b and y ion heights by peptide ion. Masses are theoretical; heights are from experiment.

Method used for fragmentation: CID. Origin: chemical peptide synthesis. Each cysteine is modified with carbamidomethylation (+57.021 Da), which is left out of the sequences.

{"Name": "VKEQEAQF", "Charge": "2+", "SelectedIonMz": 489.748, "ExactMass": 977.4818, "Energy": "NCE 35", "peak_list": [[166.086,69.2,"y1"],[228.171,30.8,"b2"],[294.145,23.1,"y2"],[343.179,7.7,"b6++"],[357.213,7.7,"b3"],[365.182,30.8,"y3"],[407.209,92.3,"b7++"],[440.214,7.7,"y7++"],[614.314,38.5,"b5"],[685.352,38.5,"b6"],[751.326,23.1,"y6"],[813.410,100.0,"b7"]]}

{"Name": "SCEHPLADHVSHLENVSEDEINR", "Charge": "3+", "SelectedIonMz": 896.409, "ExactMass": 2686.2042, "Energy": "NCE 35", "peak_list": [[289.162,1.0,"y2"],[377.113,1.0,"b3"],[388.183,3.0,"y6++"],[402.246,3.0,"y3"],[455.690,3.0,"b8++"],[514.171,18.0,"b4"],[524.219,2.0,"b9++"],[531.289,11.0,"y4"],[573.753,4.0,"b10++"],[602.776,2.0,"y10++"],[611.224,1.0,"b5"],[617.269,3.0,"b11++"],[646.315,7.0,"y5"],[685.799,15.0,"b12++"],[724.308,6.0,"b6"],[727.847,18.0,"y12++"],[742.341,22.0,"b13++"],[771.363,19.0,"y13++"],[775.358,6.0,"y6"],[795.345,5.0,"b7"],[806.862,16.0,"b14++"],[820.897,9.0,"y14++"],[862.390,35.0,"y7"],[863.884,27.0,"b15++"],[889.427,8.0,"y15++"],[910.372,19.0,"b8"],[913.418,22.0,"b16++"],[946.940,3.0,"y16++"],[956.934,5.0,"b17++"],[961.458,11.0,"y8"],[982.459,5.0,"y17++"],[1021.455,6.0,"b18++"],[1039.001,3.0,"y18++"],[1047.431,6.0,"b9"],[1075.501,19.0,"y9"],[1078.969,31.0,"b19++"],[1087.527,100.0,"y19++"],[1143.490,8.0,"b20++"],[1146.500,15.0,"b10"],[1156.057,10.0,"y20++"],[1200.032,4.0,"b21++"],[1204.544,27.0,"y10"],[1220.578,5.0,"y21++"],[1233.532,6.0,"b11"],[1257.053,5.0,"b22++"],[1300.593,2.0,"y22++"],[1317.628,12.0,"y11"],[1454.687,3.0,"y12"],[1541.719,6.0,"y13"]]}

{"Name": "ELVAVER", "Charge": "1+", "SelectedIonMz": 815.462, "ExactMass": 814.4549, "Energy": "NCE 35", "peak_list": [[243.134,3.0,"b2"],[304.162,4.0,"y2"],[342.202,15.0,"b3"],[403.230,3.0,"y3"],[413.239,32.0,"b4"],[474.267,10.0,"y4"],[512.308,13.0,"b5"],[573.336,9.0,"y5"],[641.350,6.0,"b6"],[686.420,100.0,"y6"]]}

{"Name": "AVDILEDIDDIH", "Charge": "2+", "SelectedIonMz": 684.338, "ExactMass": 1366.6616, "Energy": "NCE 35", "peak_list": [[269.161,6.0,"y2"],[286.140,21.0,"b3"],[384.188,11.0,"y3"],[399.224,25.0,"b4"],[485.230,3.0,"y8++"],[499.215,36.0,"y4"],[512.308,35.0,"b5"],[541.772,5.0,"y9++"],[599.285,11.0,"y10++"],[612.299,16.0,"y5"],[641.350,31.0,"b6"],[648.820,2.0,"y11++"],[727.326,52.0,"y6"],[756.377,13.0,"b7"],[856.368,100.0,"y7"],[869.461,28.0,"b8"],[969.452,75.0,"y8"],[984.488,14.0,"b9"],[1082.536,10.0,"y9"],[1099.515,6.0,"b10"],[1197.563,21.0,"y10"],[1212.599,7.0,"b11"]]}

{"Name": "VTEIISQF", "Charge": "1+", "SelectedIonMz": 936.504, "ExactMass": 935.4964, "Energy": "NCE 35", "peak_list": [[294.145,2.0,"y2"],[330.166,5.0,"b3"],[381.177,8.0,"y3"],[443.250,34.0,"b4"],[494.261,19.0,"y4"],[556.334,65.0,"b5"],[607.345,14.0,"y5"],[643.366,16.0,"b6"],[736.388,13.0,"y6"],[771.425,100.0,"b7"]]}

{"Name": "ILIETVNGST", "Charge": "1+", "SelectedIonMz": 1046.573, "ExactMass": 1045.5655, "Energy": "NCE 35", "peak_list": [[340.259,1.7,"b3"],[378.162,3.3,"y4"],[469.302,6.7,"b4"],[477.230,6.7,"y5"],[570.350,16.7,"b5"],[578.278,21.7,"y6"],[669.418,66.7,"b6"],[707.321,23.3,"y7"],[783.461,50.0,"b7"],[820.405,26.7,"y8"],[840.483,55.0,"b8"],[927.515,100.0,"b9"],[933.489,3.3,"y9"]]}

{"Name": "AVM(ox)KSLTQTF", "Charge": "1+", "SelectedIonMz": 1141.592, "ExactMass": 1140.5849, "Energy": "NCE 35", "peak_list": [[395.193,2.1,"y3"],[446.243,20.0,"b4"],[496.240,3.2,"y4"],[533.275,15.8,"b5"],[609.324,2.1,"y5"],[646.359,54.7,"b6"],[696.356,3.2,"y6"],[747.407,56.8,"b7"],[824.451,44.2,"y7"],[875.466,100.0,"b8"],[971.487,47.4,"y8"],[976.513,96.8,"b9"]]}

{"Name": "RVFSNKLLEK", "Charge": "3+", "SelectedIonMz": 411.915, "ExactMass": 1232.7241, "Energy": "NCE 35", "peak_list": [[147.113,31.0,"y1"],[195.123,1.7,"y3++"],[251.665,12.1,"y4++"],[256.177,15.5,"b2"],[276.155,13.8,"y2"],[315.713,13.8,"y5++"],[366.711,5.2,"b6++"],[372.734,6.9,"y6++"],[389.239,74.1,"y3"],[403.245,46.6,"b3"],[423.253,34.5,"b7++"],[479.795,24.1,"b8++"],[490.277,37.9,"b4"],[502.324,100.0,"y4"],[539.319,3.4,"y9++"],[544.317,56.9,"b9++"],[604.320,43.1,"b5"],[630.419,10.3,"y5"],[732.415,19.0,"b6"],[744.461,1.7,"y6"],[845.499,3.4,"b7"]]}

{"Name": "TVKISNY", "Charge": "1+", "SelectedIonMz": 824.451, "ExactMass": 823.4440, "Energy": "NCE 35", "peak_list": [[296.124,3.0,"y2"],[329.218,21.0,"b3"],[383.156,5.0,"y3"],[442.302,100.0,"b4"],[496.240,6.0,"y4"],[529.334,23.0,"b5"],[624.335,87.0,"y5"],[643.377,47.0,"b6"],[723.404,5.0,"y6"]]}

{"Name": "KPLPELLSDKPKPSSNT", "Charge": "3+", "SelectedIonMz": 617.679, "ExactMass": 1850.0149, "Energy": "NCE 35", "peak_list": [[226.155,4.0,"b2"],[321.140,5.0,"y3"],[339.239,3.0,"b3"],[339.713,2.0,"b6++"],[365.690,2.0,"y7++"],[396.255,2.0,"b7++"],[429.738,8.0,"y8++"],[439.771,2.0,"b8++"],[487.251,2.0,"y9++"],[505.225,9.0,"y5"],[530.767,2.0,"y10++"],[561.332,6.0,"b10++"],[565.334,6.0,"b5"],[587.309,1.0,"y11++"],[609.858,2.0,"b11++"],[633.320,1.0,"y6"],[643.851,6.0,"y12++"],[673.906,6.0,"b12++"],[678.419,11.0,"b6"],[722.432,1.0,"b13++"],[730.373,28.0,"y7"],[756.899,38.0,"y14++"],[765.948,2.0,"b14++"],[791.503,10.0,"b7"],[809.464,6.0,"b15++"],[813.441,15.0,"y15++"],[858.468,8.0,"y8"],[861.967,100.0,"y16++"],[866.486,15.0,"b16++"],[878.535,4.0,"b8"],[973.495,2.0,"y9"],[993.562,14.0,"b9"],[1060.527,3.0,"y10"],[1121.656,1.0,"b10"]]}

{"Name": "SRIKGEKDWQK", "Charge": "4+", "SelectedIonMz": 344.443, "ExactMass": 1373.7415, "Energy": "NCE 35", "peak_list": [[147.113,17.9,"y1"],[231.129,2.6,"y3++"],[243.163,7.7,"b4++"],[244.140,56.4,"b2"],[267.164,5.1,"b7+++"],[271.674,7.7,"b5++"],[275.171,7.7,"y2"],[288.642,7.7,"y4++"],[297.484,10.3,"y7+++"],[305.507,94.9,"b8+++"],[336.195,79.5,"b6++"],[352.690,25.6,"y5++"],[357.224,33.3,"b3"],[367.533,30.8,"b9+++"],[377.877,10.3,"y9+++"],[400.243,43.6,"b7++"],[410.219,64.1,"b10+++"],[429.910,12.8,"y10+++"],[445.722,100.0,"y7++"],[457.756,12.8,"b8++"],[461.251,30.8,"y3"],[485.319,17.9,"b4"],[509.769,5.1,"y8++"],[542.341,10.3,"b5"],[550.796,17.9,"b9++"],[576.278,12.8,"y4"],[671.383,5.1,"b6"],[704.373,2.6,"y5"]]}

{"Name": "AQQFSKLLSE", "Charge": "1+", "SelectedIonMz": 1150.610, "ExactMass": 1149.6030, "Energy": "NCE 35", "peak_list": [[475.230,8.0,"b4"],[562.262,9.0,"b5"],[589.356,13.0,"y5"],[676.388,11.0,"y6"],[690.357,11.0,"b6"],[803.441,63.0,"b7"],[823.456,7.0,"y7"],[916.525,100.0,"b8"],[951.515,5.0,"y8"],[1003.557,45.0,"b9"],[1079.573,2.0,"y9"]]}

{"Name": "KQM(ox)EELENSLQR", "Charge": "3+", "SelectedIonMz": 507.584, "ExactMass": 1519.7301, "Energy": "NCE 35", "peak_list": [[175.119,18.0,"y1"],[202.602,3.0,"b3++"],[252.150,2.0,"y4++"],[257.161,2.0,"b2"],[267.123,1.0,"b4++"],[303.178,52.0,"y2"],[309.172,20.0,"y5++"],[331.644,14.0,"b5++"],[373.693,32.0,"y6++"],[388.186,47.0,"b6++"],[404.196,6.0,"b3"],[416.262,67.0,"y3"],[430.235,15.0,"y7++"],[452.708,100.0,"b7++"],[494.757,5.0,"y8++"],[503.294,31.0,"y4"],[533.239,6.0,"b4"],[553.245,72.0,"b9++"],[559.278,3.0,"y9++"],[609.787,37.0,"b10++"],[617.337,84.0,"y5"],[632.796,2.0,"y10++"],[662.281,52.0,"b5"],[673.816,51.0,"b11++"],[696.825,1.0,"y11++"],[746.379,21.0,"y6"],[775.365,49.0,"b6"],[859.463,2.0,"y7"],[904.408,24.0,"b7"],[1018.451,3.0,"b8"]]}

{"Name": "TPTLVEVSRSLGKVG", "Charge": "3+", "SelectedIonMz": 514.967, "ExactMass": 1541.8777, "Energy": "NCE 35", "peak_list": [[175.108,3.0,"y2"],[180.616,3.0,"y4++"],[199.108,19.7,"b2"],[300.155,3.0,"b3"],[303.203,1.5,"y3"],[358.724,3.0,"y7++"],[360.224,6.1,"y4"],[402.240,7.6,"y8++"],[413.239,9.1,"b4"],[451.775,21.2,"y9++"],[473.308,3.0,"y5"],[492.280,19.7,"b9++"],[535.796,4.5,"b10++"],[560.340,7.6,"y6"],[565.830,100.0,"y11++"],[592.338,3.0,"b11++"],[620.848,4.5,"b12++"],[622.372,69.7,"y12++"],[641.350,6.1,"b6"],[672.896,95.4,"y13++"],[684.896,12.1,"b13++"],[716.441,3.0,"y7"],[721.422,18.2,"y14++"],[803.473,1.5,"y8"],[1183.668,1.5,"b11"]]}